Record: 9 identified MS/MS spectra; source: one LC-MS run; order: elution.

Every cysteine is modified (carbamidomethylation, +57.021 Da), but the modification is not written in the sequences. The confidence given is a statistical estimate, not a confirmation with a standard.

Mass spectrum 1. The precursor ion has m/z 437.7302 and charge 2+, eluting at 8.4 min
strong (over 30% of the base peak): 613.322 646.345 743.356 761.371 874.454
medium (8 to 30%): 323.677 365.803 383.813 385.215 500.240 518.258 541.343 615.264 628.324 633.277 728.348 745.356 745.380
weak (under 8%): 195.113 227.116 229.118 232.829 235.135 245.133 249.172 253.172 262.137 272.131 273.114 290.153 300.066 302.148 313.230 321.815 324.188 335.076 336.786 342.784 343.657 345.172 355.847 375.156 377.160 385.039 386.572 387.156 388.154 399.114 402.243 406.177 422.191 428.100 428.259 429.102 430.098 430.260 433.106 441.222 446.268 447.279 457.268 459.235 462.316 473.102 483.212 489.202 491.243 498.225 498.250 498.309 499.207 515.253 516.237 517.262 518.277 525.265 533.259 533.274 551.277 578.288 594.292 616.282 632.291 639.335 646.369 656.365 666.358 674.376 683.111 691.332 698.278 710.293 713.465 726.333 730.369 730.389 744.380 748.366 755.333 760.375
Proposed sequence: LDLRDDK [99%]
Explained intensity: 54%
What each peak is: 761.371 [y6], 874.454 [p], 613.322 [b5], 646.345 [y5], 743.356 [y6-H2O], 728.348 [b6], 500.240 [internal-DLRD], 385.215 [internal-DLR], 628.324 [y5-H2O], 323.677 [y5 2+], 262.137 [y2], 516.237 [y4-NH3], 533.274 [y4], 324.188 [b3-H2O], 498.309 [b4], 515.253 [y4-H2O], 387.156 [internal-RDD], 229.118 [b2], 377.160 [y3]

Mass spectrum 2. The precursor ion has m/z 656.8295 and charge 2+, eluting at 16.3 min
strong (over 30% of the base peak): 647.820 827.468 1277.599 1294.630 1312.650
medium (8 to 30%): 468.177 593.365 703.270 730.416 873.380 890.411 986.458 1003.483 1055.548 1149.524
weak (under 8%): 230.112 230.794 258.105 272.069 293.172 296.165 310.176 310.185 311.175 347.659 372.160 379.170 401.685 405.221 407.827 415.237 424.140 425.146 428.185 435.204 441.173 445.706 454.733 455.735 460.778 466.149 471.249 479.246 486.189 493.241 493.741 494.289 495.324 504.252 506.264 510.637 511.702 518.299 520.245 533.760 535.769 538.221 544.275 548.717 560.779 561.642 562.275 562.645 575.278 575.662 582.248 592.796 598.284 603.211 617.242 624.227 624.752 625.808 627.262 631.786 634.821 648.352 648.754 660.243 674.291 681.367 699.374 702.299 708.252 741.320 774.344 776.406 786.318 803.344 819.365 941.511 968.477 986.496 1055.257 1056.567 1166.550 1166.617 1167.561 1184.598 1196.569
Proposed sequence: QENNPHVALYK [99%]
Explained intensity: 49% | Protein: Hypoxia up-regulated protein 1 (HYOU1, A0A3Q1MJM1) | Location: 154-164
What each peak is: 647.820 [p-H2O 2+], 1312.650 [p], 827.468 [y7], 873.380 [b8-NH3], 468.177 [b4-H2O], 730.416 [y6], 1149.524 [b10-NH3], 1055.548 [y9], 593.365 [y5], 703.270 [b6-NH3], 1003.483 [b9], 890.411 [b8], 986.458 [b9-NH3], 493.741 [b9-NH3 2+], 494.289 [y4], 941.511 [y8], 486.189 [b4], 1184.598 [y10], 819.365 [b7], 493.241 [b9-H2O 2+], 310.176 [y2], 258.105 [b2], 518.299 [internal-PHVAL], 1167.561 [y10-NH3], 471.249 [y8 2+], 1166.550 [b10], 681.367 [internal-PHVALY], 445.706 [b8 2+], 702.299 [b6-H2O], 405.221 [internal-PHVA], 230.112 [a2], 592.796 [y10 2+]

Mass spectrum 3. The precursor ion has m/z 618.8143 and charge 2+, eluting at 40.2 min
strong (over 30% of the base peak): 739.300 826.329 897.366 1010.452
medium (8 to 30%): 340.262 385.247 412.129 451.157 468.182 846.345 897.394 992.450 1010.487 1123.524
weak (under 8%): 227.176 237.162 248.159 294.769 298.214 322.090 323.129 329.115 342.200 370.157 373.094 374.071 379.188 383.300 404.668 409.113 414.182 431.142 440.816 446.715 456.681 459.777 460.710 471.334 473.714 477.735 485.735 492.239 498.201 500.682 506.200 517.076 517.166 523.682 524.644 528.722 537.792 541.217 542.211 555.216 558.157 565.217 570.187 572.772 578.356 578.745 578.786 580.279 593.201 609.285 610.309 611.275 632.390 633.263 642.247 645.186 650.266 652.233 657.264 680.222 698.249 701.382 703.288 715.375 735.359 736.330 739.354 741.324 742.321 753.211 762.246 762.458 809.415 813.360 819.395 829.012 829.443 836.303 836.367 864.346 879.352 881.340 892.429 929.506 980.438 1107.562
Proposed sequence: ILLAGCPSYDK [99%]
Explained intensity: 43% | Protein: Bifunctional UDP-N-acetylglucosamine 2-epimerase/N-acetylmannosamine kinase (GNE, A0AAA9TV55) | Location: 208-218
What each peak is: 897.366 [y8], 1010.452 [y9], 826.329 [y7], 992.450 [y9-H2O], 1123.524 [y10], 340.262 [b3], 227.176 [b2], 879.352 [y8-H2O], 610.309 [p-NH3 2+], 609.285 [y5], 404.668 [y7-H2O 2+]

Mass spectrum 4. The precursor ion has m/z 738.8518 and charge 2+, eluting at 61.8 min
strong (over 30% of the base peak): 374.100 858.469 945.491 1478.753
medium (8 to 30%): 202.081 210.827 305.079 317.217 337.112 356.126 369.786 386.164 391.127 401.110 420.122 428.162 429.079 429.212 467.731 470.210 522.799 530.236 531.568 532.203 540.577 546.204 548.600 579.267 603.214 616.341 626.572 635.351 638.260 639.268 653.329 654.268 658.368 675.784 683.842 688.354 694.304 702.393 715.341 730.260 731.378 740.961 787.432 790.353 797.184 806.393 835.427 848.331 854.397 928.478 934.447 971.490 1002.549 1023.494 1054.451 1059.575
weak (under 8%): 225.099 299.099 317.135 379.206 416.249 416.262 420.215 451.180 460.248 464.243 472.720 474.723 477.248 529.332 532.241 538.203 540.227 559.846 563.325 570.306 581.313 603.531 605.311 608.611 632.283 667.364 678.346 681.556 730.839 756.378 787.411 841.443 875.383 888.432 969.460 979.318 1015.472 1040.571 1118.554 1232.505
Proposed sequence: [+42.0106]-M[+15.9949]DNLSAEEIQIR [90%]
Explained intensity: 23% | Protein: Synaptosomal-associated protein (SNAP23, A0ABZ3NNG4) | Location: 1-12
What each peak is: 945.491 [y8], 858.469 [y7], 787.432 [y6], 391.127 [a3], 532.203 [b4], 401.110 [b3-H2O], 305.079 [b2], 928.478 [y8-NH3], 1040.571 [y9-H2O], 416.262 [y3], 841.443 [y7-NH3], 464.243 [y8-H2O 2+]

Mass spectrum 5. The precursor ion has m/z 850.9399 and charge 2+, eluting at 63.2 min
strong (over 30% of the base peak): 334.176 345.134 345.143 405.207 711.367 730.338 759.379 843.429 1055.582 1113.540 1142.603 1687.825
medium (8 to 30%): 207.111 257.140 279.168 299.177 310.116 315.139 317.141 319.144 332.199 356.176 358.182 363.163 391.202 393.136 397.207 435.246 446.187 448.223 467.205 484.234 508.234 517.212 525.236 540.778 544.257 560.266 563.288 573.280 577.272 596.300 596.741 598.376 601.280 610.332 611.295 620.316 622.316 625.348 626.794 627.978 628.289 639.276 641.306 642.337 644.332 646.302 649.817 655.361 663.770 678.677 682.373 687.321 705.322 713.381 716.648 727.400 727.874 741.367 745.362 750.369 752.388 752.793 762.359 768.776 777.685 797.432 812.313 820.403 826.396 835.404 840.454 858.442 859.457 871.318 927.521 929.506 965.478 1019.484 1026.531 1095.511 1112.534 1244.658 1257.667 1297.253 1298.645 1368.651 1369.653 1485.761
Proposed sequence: GSAEITSLVLAENSPGR [90%]
Explained intensity: 27% | Protein: Structural maintenance of chromosomes flexible hinge domain-containing protein 1 (SMCHD1, A0AAA9RTW0) | Location: 1564-1580
What each peak is: 730.338 [y7], 1055.582 [y10], 1142.603 [y11], 759.379 [b8], 843.429 [y8], 345.143 [b4], 628.289 [b7-H2O], 741.367 [b8-H2O], 317.141 [a4], 646.302 [b7], 826.396 [y8-NH3], 563.288 [y11-NH3 2+], 641.306 [y6-H2O], 622.316 [y12 2+], 858.442 [b9], 840.454 [b9-H2O], 1485.761 [y14]

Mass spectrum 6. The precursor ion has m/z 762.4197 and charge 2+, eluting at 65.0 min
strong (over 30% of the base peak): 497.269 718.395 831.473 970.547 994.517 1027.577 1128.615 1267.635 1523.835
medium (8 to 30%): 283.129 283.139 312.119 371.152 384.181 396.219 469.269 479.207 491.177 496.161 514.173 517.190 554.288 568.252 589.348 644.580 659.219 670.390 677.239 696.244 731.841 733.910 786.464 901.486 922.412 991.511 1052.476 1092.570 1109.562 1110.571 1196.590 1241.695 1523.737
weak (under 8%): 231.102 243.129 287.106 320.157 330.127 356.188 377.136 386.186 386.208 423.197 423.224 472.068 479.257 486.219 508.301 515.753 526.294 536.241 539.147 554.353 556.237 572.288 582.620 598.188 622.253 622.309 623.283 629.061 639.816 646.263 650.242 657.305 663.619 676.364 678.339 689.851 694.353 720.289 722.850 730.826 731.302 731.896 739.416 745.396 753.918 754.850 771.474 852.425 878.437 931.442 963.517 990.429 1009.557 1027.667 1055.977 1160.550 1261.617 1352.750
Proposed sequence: GPQITGPSVEGALGLK [90%]
Explained intensity: 36% | Protein: AHNAK nucleoprotein (AHNAK, A0A3Q1NE82) | Location: 374-389
What each peak is: 1128.615 [y12], 970.547 [y10], 1523.835 [p], 1027.577 [y11], 497.269 [b5], 396.219 [b4], 554.288 [b6], 1241.695 [y13], 786.464 [y8], 283.139 [b3], 469.269 [a5], 733.910 [y15 2+], 753.918 [p-NH3 2+], 1009.557 [y11-H2O], 526.294 [a6], 479.257 [b5-H2O], 1352.750 [y14-NH3], 676.364 [y14-H2O 2+]
Apparently also in the isolation window: EEASDYLELDTIK, 2+, precursor 763.36. Ions: 330.127 [b3], 589.348 [y5], 718.395 [y6], 831.473 [y7], 1109.562 [y9], 1196.590 [y10], 1267.635 [y11]

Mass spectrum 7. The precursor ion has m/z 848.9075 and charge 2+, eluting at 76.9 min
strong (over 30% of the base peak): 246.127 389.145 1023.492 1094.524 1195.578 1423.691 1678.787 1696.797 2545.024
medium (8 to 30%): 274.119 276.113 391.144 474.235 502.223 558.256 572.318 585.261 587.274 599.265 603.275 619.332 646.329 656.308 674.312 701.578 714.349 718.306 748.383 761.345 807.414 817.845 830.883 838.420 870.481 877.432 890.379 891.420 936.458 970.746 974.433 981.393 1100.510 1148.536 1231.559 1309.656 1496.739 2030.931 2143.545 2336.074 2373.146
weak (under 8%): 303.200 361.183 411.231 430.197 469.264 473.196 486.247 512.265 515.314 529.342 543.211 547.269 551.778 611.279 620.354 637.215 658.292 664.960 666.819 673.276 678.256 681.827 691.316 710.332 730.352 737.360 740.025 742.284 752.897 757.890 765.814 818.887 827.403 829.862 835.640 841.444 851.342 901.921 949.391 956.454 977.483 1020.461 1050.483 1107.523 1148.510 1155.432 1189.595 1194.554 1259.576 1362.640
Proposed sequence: CLDLTASEFLDEGVK [99%]
Explained intensity: 46% | Protein: NACHT domain-containing protein (LOC100301263, G3N2C1) | Location: 693-707
What each peak is: 1696.797 [p], 1195.578 [y11], 1023.492 [y9], 389.145 [b3], 1094.524 [y10], 246.127 [a2], 1423.691 [y13], 603.275 [b5], 502.223 [b4], 474.235 [a4], 674.312 [b6], 761.345 [b7], 807.414 [y7], 585.261 [b5-H2O], 936.458 [y8], 274.119 [b2], 890.379 [b8], 656.308 [b6-H2O], 547.269 [y5], 303.200 [y3]

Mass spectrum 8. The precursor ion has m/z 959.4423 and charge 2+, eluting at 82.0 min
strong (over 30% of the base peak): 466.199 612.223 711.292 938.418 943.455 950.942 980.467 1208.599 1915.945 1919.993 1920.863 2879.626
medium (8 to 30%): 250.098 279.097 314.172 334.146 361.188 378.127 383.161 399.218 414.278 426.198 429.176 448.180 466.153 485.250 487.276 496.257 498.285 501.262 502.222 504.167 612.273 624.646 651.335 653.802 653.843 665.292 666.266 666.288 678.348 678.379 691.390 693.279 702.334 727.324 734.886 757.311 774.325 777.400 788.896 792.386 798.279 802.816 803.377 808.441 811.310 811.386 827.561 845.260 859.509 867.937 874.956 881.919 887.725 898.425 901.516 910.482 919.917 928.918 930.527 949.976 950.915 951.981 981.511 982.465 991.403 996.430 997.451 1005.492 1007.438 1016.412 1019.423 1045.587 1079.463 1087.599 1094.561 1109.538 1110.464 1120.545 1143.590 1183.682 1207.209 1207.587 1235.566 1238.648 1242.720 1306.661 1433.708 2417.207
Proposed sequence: DYADFVNLSTNLVGM[+15.9949]DK [90%]
Explained intensity: 30% | Protein: Conserved oligomeric Golgi complex subunit 2 (COG2, F1MQ89) | Location: 67-83
What each peak is: 980.467 [y9], 711.292 [b6], 612.223 [b5], 466.199 [y4], 938.418 [b8], 950.942 [p-NH3 2+], 279.097 [b2], 361.188 [internal-FVN], 792.386 [y7], 1207.587 [y11], 811.386 [y15-H2O 2+], 1306.661 [y12], 678.348 [y6], 693.279 [b6-H2O], 501.262 [y5-CH4SO], 1007.438 [b9-H2O], 1143.590 [y11-CH4SO], 448.180 [y4-H2O], 653.843 [y12 2+]

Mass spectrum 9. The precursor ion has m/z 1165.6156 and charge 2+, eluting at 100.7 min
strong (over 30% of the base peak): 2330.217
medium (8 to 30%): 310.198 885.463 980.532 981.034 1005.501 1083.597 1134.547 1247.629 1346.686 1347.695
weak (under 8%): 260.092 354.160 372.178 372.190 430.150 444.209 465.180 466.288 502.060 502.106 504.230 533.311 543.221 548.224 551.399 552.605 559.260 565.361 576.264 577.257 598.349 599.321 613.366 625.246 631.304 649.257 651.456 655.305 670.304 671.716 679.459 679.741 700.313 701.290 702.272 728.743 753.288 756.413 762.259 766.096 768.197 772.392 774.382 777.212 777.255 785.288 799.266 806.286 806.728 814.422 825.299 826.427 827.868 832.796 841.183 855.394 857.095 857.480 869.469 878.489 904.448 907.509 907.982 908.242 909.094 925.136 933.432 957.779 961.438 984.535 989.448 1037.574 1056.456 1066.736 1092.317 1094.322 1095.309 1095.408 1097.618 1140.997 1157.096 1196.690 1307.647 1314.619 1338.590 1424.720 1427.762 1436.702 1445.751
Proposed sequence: EEIFGPVLVVLETDTLDEAIK [90%]
Explained intensity: 40% | Protein: Methylmalonate-semialdehyde/malonate-semialdehyde dehydrogenase [acylating], mitochondrial (ALDH6A1, Q07536) | Location: 418-438
What each peak is: 2330.217 [p], 1134.547 [y10], 885.463 [b8], 1083.597 [b10], 1005.501 [y9], 1247.629 [y11], 1347.695 [y12 iso1], 1346.686 [y12], 1445.751 [y13], 559.260 [y10-NH3 2+], 576.264 [b5], 904.448 [y8], 1157.096 [p-NH3 2+], 772.392 [b7], 1196.690 [b11], 984.535 [b9], 372.178 [b3], 1427.762 [y13-H2O], 354.160 [b3-H2O], 869.469 [y16-NH3 2+], 655.305 [b6-H2O]

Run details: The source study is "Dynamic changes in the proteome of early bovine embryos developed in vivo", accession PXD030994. Species: Bos taurus. The study follows proteome changes across preimplantation development of bovine embryos produced in vivo in superovulated, inseminated donor cows. Pools of embryos at successive stages (8-12 cell, morula, compact morula, blastocyst in these runs) were compared by label-free spectral counting, with pairwise comparisons between consecutive stages. Embryo pools lysed, reduced, alkylated and Trypsin/LysC digested with PreOmics iST kit; one embryo-equivalent (~300 ng) on Aurora C18 nanoLC column, 120 min gradient, timsTOF Pro DDA-PASEF; spectral counting quantification. Digestion was done with trypsin. Instrument for these spectra: timsTOF Pro.